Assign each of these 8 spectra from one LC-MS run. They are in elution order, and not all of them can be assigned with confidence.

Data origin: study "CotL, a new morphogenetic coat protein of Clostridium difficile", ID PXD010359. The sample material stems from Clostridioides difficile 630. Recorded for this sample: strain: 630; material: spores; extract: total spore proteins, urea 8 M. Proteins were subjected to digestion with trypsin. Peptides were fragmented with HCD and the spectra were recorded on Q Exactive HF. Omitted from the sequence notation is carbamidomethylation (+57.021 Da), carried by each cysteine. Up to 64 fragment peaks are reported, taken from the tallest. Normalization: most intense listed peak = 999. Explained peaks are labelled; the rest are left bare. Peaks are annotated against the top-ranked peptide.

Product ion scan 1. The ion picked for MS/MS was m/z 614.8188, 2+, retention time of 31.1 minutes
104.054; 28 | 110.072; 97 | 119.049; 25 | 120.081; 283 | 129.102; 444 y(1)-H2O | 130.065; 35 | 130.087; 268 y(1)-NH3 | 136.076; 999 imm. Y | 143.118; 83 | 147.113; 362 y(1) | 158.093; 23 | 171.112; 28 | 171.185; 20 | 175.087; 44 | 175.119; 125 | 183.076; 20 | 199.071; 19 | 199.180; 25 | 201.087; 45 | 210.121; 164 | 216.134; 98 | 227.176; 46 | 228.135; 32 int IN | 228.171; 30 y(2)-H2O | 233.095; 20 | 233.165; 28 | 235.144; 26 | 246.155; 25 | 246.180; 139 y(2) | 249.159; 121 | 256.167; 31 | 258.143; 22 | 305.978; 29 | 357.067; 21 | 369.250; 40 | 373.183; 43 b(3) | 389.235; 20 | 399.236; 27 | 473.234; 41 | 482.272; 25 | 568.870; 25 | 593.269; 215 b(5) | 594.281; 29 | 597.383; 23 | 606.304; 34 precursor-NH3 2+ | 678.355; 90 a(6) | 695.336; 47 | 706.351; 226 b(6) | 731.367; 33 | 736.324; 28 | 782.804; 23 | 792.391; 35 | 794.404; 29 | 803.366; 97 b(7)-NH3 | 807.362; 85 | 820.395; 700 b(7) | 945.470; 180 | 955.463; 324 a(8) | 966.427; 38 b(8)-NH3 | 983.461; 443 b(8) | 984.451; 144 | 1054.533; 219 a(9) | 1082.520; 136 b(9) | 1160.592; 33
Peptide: RSEGYINYVK
Confidence in the match: 0.90

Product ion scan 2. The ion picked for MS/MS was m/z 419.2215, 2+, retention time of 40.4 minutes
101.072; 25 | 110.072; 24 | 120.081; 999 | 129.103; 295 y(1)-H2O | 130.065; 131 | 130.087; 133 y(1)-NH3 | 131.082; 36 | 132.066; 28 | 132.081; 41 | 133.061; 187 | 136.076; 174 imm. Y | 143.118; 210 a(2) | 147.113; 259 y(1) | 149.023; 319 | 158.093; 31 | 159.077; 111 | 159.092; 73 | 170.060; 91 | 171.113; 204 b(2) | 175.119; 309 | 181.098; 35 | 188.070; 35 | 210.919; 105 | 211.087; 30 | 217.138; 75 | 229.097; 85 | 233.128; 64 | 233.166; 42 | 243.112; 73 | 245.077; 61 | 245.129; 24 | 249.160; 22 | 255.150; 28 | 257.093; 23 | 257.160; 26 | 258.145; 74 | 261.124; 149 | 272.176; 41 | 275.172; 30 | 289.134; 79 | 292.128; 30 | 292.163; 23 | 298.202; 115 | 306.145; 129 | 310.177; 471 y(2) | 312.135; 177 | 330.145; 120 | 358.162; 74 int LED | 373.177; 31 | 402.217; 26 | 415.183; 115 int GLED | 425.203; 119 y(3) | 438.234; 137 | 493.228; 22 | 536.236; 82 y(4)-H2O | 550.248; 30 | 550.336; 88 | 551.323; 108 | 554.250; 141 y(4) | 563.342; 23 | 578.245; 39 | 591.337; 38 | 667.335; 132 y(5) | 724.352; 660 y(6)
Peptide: LGLEDYK
Confidence in the match: 0.50
Lower-ranked matches: LGIEDYK 0.50
Mass alone cannot separate the I and L versions.

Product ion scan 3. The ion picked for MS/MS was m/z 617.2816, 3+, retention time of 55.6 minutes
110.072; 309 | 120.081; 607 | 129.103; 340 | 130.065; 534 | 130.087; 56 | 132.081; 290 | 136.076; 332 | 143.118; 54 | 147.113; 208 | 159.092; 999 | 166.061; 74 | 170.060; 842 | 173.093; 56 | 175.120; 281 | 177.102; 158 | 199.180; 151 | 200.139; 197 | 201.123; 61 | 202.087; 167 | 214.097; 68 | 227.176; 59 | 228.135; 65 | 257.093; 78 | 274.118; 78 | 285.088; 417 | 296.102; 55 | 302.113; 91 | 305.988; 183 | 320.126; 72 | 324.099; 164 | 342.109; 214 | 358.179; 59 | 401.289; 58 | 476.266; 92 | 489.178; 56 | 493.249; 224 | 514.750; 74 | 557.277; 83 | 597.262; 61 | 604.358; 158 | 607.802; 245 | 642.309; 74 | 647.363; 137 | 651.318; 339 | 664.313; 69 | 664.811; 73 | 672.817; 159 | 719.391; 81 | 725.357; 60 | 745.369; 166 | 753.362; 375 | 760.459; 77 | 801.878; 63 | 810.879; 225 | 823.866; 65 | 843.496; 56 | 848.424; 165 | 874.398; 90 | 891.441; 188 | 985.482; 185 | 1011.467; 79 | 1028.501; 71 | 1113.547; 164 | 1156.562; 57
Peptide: none found

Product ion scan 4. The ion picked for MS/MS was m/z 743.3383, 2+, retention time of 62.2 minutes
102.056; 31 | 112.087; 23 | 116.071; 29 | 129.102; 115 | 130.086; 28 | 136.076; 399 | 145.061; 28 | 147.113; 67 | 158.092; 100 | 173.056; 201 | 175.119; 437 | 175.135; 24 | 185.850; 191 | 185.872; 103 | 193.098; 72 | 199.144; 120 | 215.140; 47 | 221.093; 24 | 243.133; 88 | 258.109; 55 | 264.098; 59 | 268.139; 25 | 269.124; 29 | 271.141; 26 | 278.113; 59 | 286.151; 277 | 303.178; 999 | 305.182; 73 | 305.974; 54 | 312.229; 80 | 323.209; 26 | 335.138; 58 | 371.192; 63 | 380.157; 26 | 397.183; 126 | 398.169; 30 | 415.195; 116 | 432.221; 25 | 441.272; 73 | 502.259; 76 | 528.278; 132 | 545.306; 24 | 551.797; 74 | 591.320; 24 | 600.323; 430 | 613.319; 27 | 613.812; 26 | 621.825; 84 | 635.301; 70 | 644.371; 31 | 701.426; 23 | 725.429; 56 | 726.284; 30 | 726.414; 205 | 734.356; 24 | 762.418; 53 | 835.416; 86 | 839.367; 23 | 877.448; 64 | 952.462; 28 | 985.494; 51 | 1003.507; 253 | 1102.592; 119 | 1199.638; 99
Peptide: no peptide assigned

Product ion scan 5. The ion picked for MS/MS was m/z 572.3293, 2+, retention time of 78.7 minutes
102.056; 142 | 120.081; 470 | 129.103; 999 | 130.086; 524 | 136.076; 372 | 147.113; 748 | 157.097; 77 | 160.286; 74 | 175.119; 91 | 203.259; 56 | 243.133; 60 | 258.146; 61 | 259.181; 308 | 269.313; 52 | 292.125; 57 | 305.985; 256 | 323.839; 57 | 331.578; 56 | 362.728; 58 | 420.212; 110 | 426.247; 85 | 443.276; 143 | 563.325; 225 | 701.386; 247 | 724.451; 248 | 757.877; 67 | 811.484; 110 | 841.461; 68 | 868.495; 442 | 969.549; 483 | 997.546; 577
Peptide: unidentified

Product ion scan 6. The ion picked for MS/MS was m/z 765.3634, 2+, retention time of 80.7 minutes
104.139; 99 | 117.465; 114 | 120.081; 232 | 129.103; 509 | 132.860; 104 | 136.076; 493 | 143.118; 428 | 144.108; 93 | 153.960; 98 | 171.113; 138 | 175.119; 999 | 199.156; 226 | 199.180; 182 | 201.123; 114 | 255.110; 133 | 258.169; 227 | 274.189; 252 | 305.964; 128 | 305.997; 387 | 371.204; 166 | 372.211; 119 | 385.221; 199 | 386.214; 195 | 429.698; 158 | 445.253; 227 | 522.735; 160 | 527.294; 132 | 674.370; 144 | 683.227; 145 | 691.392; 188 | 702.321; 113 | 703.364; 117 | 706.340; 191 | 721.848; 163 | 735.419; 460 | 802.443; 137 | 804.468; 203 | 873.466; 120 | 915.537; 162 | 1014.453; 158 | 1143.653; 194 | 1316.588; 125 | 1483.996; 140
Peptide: unidentified

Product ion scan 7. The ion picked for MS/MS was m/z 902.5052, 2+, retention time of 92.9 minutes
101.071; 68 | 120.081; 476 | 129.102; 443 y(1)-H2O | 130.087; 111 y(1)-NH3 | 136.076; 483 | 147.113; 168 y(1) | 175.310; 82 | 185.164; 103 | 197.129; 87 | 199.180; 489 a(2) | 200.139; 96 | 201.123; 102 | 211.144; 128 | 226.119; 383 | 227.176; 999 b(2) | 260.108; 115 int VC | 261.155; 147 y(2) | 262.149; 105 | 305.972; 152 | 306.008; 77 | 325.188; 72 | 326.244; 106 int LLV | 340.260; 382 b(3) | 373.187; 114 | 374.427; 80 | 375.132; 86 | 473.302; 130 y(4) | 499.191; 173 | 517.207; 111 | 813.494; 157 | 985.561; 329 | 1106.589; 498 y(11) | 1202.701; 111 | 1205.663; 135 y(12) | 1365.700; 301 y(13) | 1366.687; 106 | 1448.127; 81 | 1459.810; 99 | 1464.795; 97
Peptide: ILLVCVGGMSSTLLVNK
Confidence in the match: 0.98

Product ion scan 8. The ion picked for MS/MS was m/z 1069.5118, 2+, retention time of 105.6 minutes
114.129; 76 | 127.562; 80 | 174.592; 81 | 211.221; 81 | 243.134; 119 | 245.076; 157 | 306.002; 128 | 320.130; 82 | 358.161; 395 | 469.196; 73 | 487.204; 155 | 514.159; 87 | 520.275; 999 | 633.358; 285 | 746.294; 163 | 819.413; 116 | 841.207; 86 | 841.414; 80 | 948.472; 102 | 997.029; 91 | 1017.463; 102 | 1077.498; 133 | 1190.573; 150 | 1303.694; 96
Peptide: unknown